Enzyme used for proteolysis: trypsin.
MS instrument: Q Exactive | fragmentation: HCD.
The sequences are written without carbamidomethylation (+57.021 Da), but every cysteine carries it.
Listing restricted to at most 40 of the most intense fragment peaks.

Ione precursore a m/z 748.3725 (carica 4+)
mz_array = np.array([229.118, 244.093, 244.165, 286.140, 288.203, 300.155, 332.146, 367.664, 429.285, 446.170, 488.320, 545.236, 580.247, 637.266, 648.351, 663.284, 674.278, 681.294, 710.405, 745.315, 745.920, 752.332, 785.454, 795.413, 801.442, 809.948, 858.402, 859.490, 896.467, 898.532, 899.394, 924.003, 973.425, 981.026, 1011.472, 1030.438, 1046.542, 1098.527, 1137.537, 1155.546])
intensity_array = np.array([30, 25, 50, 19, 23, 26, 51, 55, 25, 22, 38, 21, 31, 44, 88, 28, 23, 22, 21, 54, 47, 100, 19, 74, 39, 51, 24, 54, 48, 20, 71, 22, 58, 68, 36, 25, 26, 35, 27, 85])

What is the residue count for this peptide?
A total of 29 residues.

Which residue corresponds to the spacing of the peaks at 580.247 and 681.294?
The residue mass of threonine (T) is 101.048, which matches the gap of 101.047.

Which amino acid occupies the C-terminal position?
That is lysine (K).

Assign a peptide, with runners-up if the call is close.
HEAGNATAFMNEVQAAAEHLLAAVDGKPK
Match confidence: 99%

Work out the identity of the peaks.
244.165 = y2+, 429.285 = y4+, 785.454 = y8+, 898.532 = y9+, 710.405 = y14++, 745.920 = y15++, 809.948 = y16++, 859.490 = y17++, 924.003 = y18++, 981.026 = y19++, 1046.542 = y20++, 580.247 = b6+, 681.294 = b7+, 752.332 = b8+, 899.394 = b9+, 1030.438 = b10+, 637.266 = b12++, 801.442 = y16-NH3++, 663.284 = b7-H2O+, 332.146 = b7-H2O++, 367.664 = b8-H2O++, 229.118 = internal EV, 244.093 = internal NE
Likely co-fragmented peptide: VGECVEAIDLGSDTFCSLIR, charge 3, m/z 747.69; its peaks: 286.140 = b3+, 288.203 = y2+, 446.170 = b4+, 488.320 = y4+, 545.236 = b5+, 648.351 = y5+, 674.278 = b6+, 745.315 = b7+, 795.413 = y6+, 858.402 = b8+, 896.467 = y7+, 973.425 = b9+, 1098.527 = y9+, 1155.546 = y10+